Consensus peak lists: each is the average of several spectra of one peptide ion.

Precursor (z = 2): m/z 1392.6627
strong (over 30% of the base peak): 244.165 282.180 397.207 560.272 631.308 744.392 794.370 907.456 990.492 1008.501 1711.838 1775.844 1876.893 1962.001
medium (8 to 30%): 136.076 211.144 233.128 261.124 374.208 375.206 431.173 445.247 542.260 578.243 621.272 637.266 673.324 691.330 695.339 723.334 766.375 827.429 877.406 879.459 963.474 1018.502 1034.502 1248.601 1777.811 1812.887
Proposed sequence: YPLADYALTPDMAIVDAN[Deamidated]LVM[Oxidation]DMPK (prob. 45%); or YPLADYALTPDM[Oxidation]AIVDAN[Deamidated]LVMDMPK (prob. 40%)
The fragments leave the site open.
Protein: Bifunctional aldehyde-alcohol dehydrogenase AdhE (adhE, P0A9Q7)
Assignments (first sequence): 136.08 immonium Y, 233.13 a2, 244.17 y2, 261.12 b2, 282.18 int PLA, 374.21 b3, 375.21 y3, 397.21 int PLAD, 445.25 b4, 542.26 b5-H2O, 560.27 b5, 631.31 int PLADYA, 637.27 y5, 673.32 y12-NH3(2+), 695.34 a6, 723.33 b6, 766.38 a7, 794.37 b7, 879.46 a8, 907.46 b8, 990.49 b9-H2O, 1008.50 b9

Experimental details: Species: Escherichia coli. Fragmentation by HCD.